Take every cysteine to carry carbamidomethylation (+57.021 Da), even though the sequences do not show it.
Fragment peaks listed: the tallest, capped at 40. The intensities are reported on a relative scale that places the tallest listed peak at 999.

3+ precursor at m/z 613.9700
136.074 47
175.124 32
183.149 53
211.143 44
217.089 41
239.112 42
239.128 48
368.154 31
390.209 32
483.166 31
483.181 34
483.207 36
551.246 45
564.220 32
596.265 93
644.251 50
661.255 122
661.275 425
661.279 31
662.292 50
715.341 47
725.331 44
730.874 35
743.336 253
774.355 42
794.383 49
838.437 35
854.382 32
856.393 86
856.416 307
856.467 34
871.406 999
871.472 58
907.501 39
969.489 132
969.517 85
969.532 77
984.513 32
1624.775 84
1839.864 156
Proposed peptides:
1. THEDLFIIPIPNCDR 99%
Modified residues: only the fixed ones; Elemental formula: C81H126N22O25S; Calculated monoisotopic mass: 1838.8985 Da; Bonds covered: 10 of 14; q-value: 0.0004; Protein: Insulin-like growth factor-binding protein 4 (Igfbp4, P47879); Taxon: Mus musculus; Residues the ladder does not order: T1-H2, N12-R15
Assigned peaks: [(564.220, "y4+"), (661.275, "y5+ +P"), (774.355, "y6+ +I"), (871.406, "y7+ +P"), (239.112, "b2+ +TH"), (368.154, "b3+ +E"), (483.181, "b4+ +D"), (596.265, "b5+ +L"), (743.336, "b6+ +F"), (856.416, "b7+ +I"), (969.517, "b8+ +I"), (644.251, "y5-NH3+"), (854.382, "y7-NH3+"), (725.331, "b6-H2O+"), (715.341, "a6+"), (183.149, "int IP-CO"), (211.143, "int IP")]

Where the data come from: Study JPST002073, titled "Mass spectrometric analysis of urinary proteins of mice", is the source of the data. Organism(s): Mus musculus. The study identifies urinary proteins that rise when proximal tubular endocytic uptake via megalin is lost. Urine from conditional megalin knockout mice was compared with control mice, and urine from cilastatin-treated C57BL/6J mice with vehicle-treated mice, with four mice per group and two injections per sample. Sample details: material: urine. Digest: trypsin. MS used: TripleTOF 5600.